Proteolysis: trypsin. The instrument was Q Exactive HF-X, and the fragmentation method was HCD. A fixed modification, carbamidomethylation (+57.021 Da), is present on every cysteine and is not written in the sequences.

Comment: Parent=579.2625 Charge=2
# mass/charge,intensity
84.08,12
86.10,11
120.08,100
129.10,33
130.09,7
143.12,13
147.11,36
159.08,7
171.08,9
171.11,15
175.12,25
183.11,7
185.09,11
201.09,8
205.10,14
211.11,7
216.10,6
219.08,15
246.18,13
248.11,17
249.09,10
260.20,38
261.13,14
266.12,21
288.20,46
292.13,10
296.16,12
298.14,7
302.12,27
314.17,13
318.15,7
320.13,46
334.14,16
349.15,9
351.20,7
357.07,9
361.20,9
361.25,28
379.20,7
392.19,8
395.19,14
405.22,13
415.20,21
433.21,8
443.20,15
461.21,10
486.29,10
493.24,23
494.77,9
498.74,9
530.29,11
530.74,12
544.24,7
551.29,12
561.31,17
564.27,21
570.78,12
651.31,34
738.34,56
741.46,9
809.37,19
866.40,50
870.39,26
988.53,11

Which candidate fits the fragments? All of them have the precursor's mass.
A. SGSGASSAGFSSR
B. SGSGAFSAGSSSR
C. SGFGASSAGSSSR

SGFGASSAGSSSR (C). The number of matched b and y ions is 1 for A, 4 for B and 9 for C.

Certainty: 99%
Assignments:
* 120.08 = immonium F
* 175.12 = y1
* 216.10 = int(GAS)
* 292.13 = b3
* 349.15 = b4
* 493.24 = y5
* 564.27 = y6
* 651.31 = y7
* 738.34 = y8
* 809.37 = y9
* 866.40 = y10